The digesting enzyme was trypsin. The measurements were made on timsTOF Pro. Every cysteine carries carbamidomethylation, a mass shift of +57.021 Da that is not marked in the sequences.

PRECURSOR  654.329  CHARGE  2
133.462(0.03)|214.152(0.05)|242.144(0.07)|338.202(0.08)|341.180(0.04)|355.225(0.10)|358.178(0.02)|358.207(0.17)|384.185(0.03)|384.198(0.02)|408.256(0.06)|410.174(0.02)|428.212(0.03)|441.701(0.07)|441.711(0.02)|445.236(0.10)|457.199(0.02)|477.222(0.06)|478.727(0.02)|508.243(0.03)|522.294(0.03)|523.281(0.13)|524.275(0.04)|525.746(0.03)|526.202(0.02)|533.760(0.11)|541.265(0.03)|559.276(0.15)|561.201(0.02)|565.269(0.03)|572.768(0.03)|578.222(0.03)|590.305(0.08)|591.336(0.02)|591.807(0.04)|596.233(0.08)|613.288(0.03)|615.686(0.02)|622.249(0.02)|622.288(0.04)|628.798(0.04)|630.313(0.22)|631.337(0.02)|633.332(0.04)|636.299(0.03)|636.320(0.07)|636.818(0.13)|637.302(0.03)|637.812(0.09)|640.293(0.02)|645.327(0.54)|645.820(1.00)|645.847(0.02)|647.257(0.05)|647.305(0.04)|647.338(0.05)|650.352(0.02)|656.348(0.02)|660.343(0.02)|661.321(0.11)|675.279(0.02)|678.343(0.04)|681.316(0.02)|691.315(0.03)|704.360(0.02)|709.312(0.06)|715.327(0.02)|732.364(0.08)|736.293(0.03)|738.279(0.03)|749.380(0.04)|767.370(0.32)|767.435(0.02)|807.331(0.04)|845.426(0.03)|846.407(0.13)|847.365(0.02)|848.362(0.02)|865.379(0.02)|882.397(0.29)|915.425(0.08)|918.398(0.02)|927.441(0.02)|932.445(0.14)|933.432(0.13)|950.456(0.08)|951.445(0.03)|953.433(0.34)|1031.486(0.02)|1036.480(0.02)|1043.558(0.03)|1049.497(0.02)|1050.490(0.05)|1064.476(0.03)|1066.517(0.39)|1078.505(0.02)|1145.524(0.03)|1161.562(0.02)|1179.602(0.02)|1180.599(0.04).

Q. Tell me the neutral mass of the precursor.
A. The neutral mass is 1306.643 Da, from (m/z − 1.00728) × 2.

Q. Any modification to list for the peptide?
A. Negative.

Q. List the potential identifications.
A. QLLADHANSPNK (99%)

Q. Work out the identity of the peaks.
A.
y(3)	358.207
y(4)	445.236
y(5)	559.276
y(6)	630.313
y(7)	767.370
y(7)^2+	384.185
y(8)	882.397
y(8)^2+	441.701
y(9)	953.433
y(9)^2+	477.222
y(10)	1066.517
y(10)^2+	533.760
y(11)	1179.602
y(11)^2+	590.305
b(2)	242.144
b(3)	355.225
b(6)	678.343
b(7)	749.380
b(9)	950.456
b(11)	1161.562
y(3)-NH3	341.180
y(4)-NH3	428.212
y(5)-H2O	541.265
y(6)-NH3	613.288
y(8)-NH3	865.379
y(10)-NH3	1049.497
b(3)-NH3	338.202
b(4)-H2O	408.256
b(5)-H2O	523.281
b(5)-NH3	524.275
b(6)-H2O	660.343
b(6)-NH3	661.321
b(7)-NH3	732.364
b(8)-H2O	845.426
b(8)-NH3	846.407
b(9)-H2O	932.445
b(9)-NH3	933.432
b(11)-NH3^2+	572.768
a(2)	214.152
a(6)	650.352
precursor-H2O^2+	645.327
precursor-NH3^2+	645.820
int HANS	410.174

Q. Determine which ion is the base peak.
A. m/z 645.820: precursor-NH3^2+, the whole peptide after loss of ammonia.

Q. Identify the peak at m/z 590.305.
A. m/z 590.305 is labelled y(11)^2+, which refers to the last 11 residues (LLADHANSPNK), charge 2+.